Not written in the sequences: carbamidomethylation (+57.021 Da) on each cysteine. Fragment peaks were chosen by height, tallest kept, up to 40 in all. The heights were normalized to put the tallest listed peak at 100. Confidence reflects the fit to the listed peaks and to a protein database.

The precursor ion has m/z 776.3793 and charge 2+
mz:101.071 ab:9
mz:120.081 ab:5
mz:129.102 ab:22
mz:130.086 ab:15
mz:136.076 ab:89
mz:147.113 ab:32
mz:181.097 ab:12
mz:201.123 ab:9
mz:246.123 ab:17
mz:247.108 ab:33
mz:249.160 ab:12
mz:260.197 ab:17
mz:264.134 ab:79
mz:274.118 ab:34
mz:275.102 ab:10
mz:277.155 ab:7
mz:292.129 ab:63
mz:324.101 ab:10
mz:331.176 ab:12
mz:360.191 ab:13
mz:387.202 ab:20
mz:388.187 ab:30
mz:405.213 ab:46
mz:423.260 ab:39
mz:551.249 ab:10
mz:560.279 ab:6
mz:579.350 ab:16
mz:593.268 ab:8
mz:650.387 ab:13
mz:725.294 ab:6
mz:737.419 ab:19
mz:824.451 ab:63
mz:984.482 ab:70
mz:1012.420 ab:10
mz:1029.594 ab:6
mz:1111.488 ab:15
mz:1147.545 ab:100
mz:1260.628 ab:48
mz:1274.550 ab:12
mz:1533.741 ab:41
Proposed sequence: QYIYCSSAGVYLK [confident]
Chemical formula: C71H106N16O21S | Monoisotopic mass: 1550.7439 Da | Error: +0.1 ppm | Bond coverage: 10 of 12 | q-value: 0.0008 | Measured neutral mass: 1550.744 Da | Cleavage: one end was not made by the enzyme | Residues whose order the peaks leave open: Q1-Y2, G9-V10
Interpreted peaks:
mz:101.071 ab:9 "a1"
mz:120.081 ab:5 "?"
mz:129.102 ab:22 "y1-H2O"
mz:130.086 ab:15 "y1-NH3"
mz:136.076 ab:89 "imm. Y"
mz:147.113 ab:32 "y1"
mz:181.097 ab:12 "?"
mz:201.123 ab:9 "?"
mz:246.123 ab:17 "?"
mz:247.108 ab:33 "?"
mz:249.160 ab:12 "internal YI-CO"
mz:260.197 ab:17 "y2"
mz:264.134 ab:79 "a2"
mz:274.118 ab:34 "b2-H2O"
mz:275.102 ab:10 "b2-NH3"
mz:277.155 ab:7 "internal YI"
mz:292.129 ab:63 "b2"
mz:324.101 ab:10 "internal YC"
mz:331.176 ab:12 "?"
mz:360.191 ab:13 "?"
mz:387.202 ab:20 "b3-H2O"
mz:388.187 ab:30 "b3-NH3"
mz:405.213 ab:46 "b3"
mz:423.260 ab:39 "y3"
mz:551.249 ab:10 "b4-NH3"
mz:560.279 ab:6 "?"
mz:579.350 ab:16 "y5"
mz:593.268 ab:8 "?"
mz:650.387 ab:13 "y6"
mz:725.294 ab:6 "?"
mz:737.419 ab:19 "y7"
mz:824.451 ab:63 "y8"
mz:984.482 ab:70 "y9"
mz:1012.420 ab:10 "b9-H2O"
mz:1029.594 ab:6 "?"
mz:1111.488 ab:15 "b10-H2O"
mz:1147.545 ab:100 "y10"
mz:1260.628 ab:48 "y11"
mz:1274.550 ab:12 "b11-H2O"
mz:1533.741 ab:41 "?"

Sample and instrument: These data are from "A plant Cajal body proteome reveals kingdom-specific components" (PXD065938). This one is from Nicotiana benthamiana. Conditions of this sample: material: leaf; extract: streptavidin-enriched biotinylated proteins; treatment: biotin labelling; method: Q Exactive HF, top7; pooled peak list. The digest was prepared with trypsin. Charge deconvolution was applied to those fragments whose charge was readable.